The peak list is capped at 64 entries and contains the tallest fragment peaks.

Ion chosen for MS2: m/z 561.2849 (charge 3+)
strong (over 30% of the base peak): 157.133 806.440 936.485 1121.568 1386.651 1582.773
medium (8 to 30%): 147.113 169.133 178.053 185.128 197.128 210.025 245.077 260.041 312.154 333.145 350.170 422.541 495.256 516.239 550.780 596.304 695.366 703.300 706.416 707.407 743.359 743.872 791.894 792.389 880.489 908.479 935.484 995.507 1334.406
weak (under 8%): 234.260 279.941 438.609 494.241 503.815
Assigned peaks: y1+ +K (147.113); y4+ +YGQ (495.256); y5+ +T (596.304); y6+ +V (695.366); y8+ +GK (880.489); y9+ +D (995.507); y12+ +DEF (1386.651); y13++ +V (743.359); y14+ +P (1582.773); y14++ (791.894); b2+ +VP (197.128); b9++ (494.241); y7-NH3+ (806.440); a2+ (169.133); int DE (245.077); int PVD (312.154)
Top hit: VPVDEFDGKVTYGQK
Assignment confidence: very high
Modified residues: none; Explained intensity: 45%; Bond coverage: 9 of 14; Source protein: ATP-dependent RNA helicase DDX1 (DDX1, Q92499); Position in protein: 679-693; Precursor neutral mass: 1680.833 Da

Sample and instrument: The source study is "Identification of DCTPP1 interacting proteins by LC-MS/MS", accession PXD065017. The sample originates from Homo sapiens. The study identifies proteins interacting with DCTPP1 in a human first-trimester extravillous trophoblast cell line, to explain how DCTPP1 protects against oxidative stress and apoptosis. HA-tagged DCTPP1 was immunoprecipitated with anti-HA beads and compared with control immunoprecipitates, three replicates each, by label-free LC-MS/MS. The sample: strain: HTR-8/SVneo; material: cell lysate; treatment: anti-HA immunoprecipitation; extract: anti-HA immunoprecipitate, in-gel tryptic digest. Enzymatic digestion was performed using trypsin. Instrument for these spectra: Orbitrap Eclipse. The software merged each recognised isotope cluster into one peak at charge 1.